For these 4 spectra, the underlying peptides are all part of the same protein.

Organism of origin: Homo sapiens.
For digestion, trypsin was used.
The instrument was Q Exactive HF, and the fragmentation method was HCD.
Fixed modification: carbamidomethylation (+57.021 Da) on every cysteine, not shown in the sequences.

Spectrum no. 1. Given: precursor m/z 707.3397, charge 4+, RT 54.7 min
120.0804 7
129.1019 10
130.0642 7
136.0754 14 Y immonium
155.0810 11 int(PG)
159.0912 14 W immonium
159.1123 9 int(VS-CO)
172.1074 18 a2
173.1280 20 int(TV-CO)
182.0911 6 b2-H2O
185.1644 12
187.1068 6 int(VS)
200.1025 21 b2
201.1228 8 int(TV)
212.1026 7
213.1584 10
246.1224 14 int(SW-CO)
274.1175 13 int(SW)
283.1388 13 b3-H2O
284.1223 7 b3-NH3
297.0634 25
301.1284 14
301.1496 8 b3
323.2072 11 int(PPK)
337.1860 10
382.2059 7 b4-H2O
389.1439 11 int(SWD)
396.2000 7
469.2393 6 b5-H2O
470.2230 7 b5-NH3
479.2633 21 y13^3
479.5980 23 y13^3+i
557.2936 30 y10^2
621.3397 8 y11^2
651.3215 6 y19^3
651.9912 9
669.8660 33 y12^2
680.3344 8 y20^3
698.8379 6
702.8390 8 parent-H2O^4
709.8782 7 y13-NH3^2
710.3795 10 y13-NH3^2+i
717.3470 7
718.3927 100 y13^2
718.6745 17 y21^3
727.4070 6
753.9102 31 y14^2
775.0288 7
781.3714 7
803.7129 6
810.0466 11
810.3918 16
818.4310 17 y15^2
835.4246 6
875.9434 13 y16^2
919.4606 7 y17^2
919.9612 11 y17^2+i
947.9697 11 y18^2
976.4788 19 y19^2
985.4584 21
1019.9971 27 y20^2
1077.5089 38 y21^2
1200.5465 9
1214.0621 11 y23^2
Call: QATVSWDSGGSDEAPPKPSRPGYPSPR
Probability correct: 0.99

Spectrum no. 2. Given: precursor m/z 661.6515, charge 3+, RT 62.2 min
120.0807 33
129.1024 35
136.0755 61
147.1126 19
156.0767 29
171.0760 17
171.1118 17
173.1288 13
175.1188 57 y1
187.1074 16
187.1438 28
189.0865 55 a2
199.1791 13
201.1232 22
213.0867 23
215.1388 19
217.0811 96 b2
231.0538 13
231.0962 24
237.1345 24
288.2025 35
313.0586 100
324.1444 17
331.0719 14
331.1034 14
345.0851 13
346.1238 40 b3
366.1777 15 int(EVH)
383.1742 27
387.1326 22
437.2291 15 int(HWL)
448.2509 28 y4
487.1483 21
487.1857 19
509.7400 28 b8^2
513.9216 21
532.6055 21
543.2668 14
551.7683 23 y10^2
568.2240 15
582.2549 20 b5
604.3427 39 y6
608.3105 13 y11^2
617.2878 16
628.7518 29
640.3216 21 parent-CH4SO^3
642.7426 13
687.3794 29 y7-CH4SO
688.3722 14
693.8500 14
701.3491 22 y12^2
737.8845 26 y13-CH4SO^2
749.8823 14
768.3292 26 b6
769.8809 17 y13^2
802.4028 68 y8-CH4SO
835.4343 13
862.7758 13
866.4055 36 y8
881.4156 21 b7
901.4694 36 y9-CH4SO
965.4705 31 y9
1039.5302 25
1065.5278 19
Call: SEEVHWLHVDM[Oxidation]GVSSVR
Probability correct: 0.99

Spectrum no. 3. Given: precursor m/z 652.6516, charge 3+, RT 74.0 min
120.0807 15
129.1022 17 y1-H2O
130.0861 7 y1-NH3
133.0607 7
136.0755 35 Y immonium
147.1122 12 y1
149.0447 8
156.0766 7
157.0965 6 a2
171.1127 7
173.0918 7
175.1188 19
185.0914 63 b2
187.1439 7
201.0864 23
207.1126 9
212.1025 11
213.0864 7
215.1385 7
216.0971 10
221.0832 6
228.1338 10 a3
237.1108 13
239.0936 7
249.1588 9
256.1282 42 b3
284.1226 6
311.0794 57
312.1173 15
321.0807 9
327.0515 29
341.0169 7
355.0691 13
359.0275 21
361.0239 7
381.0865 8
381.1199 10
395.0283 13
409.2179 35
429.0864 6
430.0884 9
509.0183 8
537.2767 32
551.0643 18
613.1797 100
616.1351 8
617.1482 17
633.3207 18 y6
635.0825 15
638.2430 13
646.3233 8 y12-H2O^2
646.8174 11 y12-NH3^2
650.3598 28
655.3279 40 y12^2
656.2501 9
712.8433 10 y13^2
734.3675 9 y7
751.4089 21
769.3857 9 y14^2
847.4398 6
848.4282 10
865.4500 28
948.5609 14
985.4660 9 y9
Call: [Acetyl]-AAAYLDPNLNHTPNSSTK
Probability correct: 0.99

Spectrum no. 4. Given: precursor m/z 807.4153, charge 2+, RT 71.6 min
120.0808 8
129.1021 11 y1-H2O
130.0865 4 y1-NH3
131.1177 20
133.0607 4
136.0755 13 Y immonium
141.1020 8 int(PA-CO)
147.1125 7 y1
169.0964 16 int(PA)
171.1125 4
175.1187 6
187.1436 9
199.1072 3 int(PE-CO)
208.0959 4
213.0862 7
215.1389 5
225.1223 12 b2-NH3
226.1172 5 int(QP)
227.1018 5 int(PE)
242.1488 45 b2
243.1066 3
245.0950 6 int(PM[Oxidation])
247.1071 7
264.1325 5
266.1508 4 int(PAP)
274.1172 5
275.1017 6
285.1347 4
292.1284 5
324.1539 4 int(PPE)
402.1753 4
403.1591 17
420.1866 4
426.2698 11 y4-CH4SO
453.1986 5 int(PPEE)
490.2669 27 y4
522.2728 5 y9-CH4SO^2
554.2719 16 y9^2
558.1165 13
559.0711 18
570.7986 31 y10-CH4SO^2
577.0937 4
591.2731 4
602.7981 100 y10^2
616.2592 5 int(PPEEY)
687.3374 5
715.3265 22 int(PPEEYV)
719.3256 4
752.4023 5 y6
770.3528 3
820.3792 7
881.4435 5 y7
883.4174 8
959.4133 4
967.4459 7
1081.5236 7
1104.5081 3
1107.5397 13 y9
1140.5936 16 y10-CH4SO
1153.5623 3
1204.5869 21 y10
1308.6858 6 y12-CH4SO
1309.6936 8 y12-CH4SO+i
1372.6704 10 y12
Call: IQPAPPEEYVPM[Oxidation]VK
Probability correct: 0.99
Probably mixed in: QYQLLFTQGSGENK (2+, m/z 806.90): 292.1284 b2, 420.1866 b3, 591.2731 y6, 719.3256 y7, 820.3792 y8, 967.4459 y9

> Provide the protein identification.
Focal adhesion kinase 1 (PTK2, Q05397).

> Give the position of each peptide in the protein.
AAAYLDPNLNHTPNSSTK (2-19), SEEVHWLHVDMGVSSVR (92-108), QATVSWDSGGSDEAPPKPSRPGYPSPR (698-724), IQPAPPEEYVPMVK (942-955).

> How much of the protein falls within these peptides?
76/1052 residues (7%).